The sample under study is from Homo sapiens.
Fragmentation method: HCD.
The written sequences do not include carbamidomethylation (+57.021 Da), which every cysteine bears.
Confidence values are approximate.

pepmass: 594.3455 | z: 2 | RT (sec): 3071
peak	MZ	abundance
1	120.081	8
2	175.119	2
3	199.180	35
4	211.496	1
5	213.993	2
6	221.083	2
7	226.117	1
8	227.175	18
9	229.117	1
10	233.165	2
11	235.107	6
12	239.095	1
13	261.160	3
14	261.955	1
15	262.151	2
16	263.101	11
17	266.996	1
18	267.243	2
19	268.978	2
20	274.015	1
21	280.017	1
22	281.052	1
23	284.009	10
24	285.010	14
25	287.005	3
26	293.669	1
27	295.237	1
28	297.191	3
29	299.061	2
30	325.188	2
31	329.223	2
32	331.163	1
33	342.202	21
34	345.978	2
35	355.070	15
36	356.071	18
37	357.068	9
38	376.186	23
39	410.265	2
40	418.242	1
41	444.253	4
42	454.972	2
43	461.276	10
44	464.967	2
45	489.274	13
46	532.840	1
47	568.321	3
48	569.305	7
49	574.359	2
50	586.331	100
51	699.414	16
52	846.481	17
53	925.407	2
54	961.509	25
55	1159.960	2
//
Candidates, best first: {"LLDFLPAGVSR": "probable"}
Protein: Terminal nucleotidyltransferase 5B (TENT5B, Q96A09)
Location: 151-161
Precursor neutral mass: 1186.676 Da
Residues the ladder does not order: G8-V9
Peak annotations: y1+ (175.119), y2+ (262.151), y4+ (418.242), y6+ (586.331), y6++ (293.669), y8+ (846.481), y9+ (961.509), b2+ (227.175), b3+ (342.202), b4+ (489.274), b6+ (699.414), y6-H2O+ (568.321), y6-NH3+ (569.305), a2+ (199.180), a4+ (461.276), int PAG (226.117), int LD (229.117), int FL-CO (233.165), int DF-CO (235.107), int FL (261.160), int DF (263.101), int PAGV (325.188), int LDF (376.186), imm(F) (120.081)